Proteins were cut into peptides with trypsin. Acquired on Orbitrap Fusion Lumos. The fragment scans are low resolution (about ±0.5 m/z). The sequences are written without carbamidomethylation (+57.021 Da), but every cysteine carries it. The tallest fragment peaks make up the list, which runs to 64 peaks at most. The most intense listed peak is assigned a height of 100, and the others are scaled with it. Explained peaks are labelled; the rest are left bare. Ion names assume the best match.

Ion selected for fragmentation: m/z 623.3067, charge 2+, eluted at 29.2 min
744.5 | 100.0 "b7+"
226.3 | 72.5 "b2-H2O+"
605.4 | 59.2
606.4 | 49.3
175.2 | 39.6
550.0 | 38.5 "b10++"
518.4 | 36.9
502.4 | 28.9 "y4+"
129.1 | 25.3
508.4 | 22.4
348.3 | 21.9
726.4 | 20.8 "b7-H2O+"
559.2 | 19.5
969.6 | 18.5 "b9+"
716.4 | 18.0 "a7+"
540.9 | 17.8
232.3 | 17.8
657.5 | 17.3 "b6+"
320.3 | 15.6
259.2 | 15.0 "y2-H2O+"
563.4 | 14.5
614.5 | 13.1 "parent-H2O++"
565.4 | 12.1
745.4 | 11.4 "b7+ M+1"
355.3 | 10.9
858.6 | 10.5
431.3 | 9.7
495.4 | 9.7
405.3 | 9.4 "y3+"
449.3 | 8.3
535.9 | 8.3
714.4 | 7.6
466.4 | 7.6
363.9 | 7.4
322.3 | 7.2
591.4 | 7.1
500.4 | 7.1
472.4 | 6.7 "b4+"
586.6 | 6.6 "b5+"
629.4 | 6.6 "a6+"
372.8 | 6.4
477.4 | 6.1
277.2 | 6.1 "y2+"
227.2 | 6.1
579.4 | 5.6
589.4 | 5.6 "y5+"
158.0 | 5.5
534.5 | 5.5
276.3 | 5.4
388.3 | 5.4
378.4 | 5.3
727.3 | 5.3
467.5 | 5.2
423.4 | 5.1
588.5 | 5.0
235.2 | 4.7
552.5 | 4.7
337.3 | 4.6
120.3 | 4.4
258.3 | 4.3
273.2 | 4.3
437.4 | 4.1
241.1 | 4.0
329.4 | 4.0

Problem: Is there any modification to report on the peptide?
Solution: No, nothing to report.

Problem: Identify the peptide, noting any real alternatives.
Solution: SRVENASPKEE, probability 99%

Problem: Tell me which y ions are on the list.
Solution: y2, y3, y4 and y5.